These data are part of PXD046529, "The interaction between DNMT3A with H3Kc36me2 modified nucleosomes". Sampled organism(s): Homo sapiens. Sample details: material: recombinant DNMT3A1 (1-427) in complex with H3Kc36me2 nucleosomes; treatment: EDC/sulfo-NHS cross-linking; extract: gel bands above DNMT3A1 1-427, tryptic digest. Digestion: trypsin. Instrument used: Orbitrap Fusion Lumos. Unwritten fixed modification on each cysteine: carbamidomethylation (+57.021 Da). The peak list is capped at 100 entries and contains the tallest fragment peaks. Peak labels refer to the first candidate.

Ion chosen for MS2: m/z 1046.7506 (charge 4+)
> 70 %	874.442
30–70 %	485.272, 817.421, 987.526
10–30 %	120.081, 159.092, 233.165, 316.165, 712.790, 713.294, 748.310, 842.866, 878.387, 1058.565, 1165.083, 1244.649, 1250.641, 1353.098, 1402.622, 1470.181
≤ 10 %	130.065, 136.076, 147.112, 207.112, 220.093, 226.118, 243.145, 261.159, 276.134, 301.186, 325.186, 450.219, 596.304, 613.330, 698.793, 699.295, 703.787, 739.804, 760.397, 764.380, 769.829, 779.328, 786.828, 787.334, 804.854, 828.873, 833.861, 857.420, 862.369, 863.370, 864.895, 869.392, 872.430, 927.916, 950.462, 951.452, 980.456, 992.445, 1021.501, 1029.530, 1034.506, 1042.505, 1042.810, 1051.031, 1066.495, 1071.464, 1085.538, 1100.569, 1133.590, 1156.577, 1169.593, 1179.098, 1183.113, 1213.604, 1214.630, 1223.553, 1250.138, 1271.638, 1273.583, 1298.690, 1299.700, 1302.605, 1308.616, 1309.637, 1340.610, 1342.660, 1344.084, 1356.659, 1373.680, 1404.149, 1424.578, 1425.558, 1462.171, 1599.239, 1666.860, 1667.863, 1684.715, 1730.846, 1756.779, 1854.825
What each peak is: nothing assigned
ID: unassigned